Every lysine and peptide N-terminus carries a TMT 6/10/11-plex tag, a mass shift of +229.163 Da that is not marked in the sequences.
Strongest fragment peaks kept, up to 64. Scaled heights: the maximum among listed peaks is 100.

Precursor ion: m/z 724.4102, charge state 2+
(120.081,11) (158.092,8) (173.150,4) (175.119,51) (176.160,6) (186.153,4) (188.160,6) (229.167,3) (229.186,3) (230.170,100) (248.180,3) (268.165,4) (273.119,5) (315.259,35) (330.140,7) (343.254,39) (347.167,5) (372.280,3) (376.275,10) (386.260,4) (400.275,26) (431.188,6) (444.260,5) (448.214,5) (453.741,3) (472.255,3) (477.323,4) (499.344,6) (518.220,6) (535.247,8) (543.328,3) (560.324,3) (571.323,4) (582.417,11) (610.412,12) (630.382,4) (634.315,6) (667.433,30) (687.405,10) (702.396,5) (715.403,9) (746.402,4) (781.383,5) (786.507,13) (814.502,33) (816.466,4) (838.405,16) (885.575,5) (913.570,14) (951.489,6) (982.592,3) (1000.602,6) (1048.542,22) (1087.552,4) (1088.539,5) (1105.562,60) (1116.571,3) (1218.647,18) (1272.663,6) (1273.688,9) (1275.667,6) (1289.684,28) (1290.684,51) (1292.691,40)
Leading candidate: LGPLGFVSTGDR 99%
Modifications: only the fixed ones
Calculated monoisotopic mass: 1446.8034 Da
Precursor error: +1.7 ppm
Explained intensity: 70%
Cleavages seen: 10 of 11
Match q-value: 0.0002
Stretches of unproven order: G10-D11
Annotation: [(120.081, "imm F"), (158.092, "y1-NH3"), (175.119, "y1"), (230.170, "cleaved tag"), (268.165, "internal GPL"), (273.119, "y2-NH3"), (315.259, "a1"), (330.140, "y3-NH3"), (343.254, "b1"), (347.167, "y3"), (372.280, "a2"), (400.275, "b2"), (431.188, "y4-NH3"), (448.214, "y4"), (518.220, "y5-NH3"), (535.247, "y5"), (582.417, "a4"), (610.412, "b4"), (634.315, "y6"), (667.433, "b5"), (715.403, "parent-H2O 2+"), (781.383, "y7"), (786.507, "a6"), (814.502, "b6"), (838.405, "y8"), (885.575, "a7"), (913.570, "b7"), (951.489, "y9"), (982.592, "b8-H2O"), (1000.602, "b8"), (1048.542, "y10"), (1087.552, "y11-H2O"), (1088.539, "y11-NH3"), (1105.562, "y11"), (1273.688, "b11")]

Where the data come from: Taxonomy: Drosophila melanogaster. The sample: run type: fraction series; strain: w1118; material: thorax (skeletal muscle), male; mixed conditions: age 1 week and 8 weeks; fraction: 10. Proteins were cut into peptides with trypsin. Data were collected with HCD fragmentation on Orbitrap Fusion.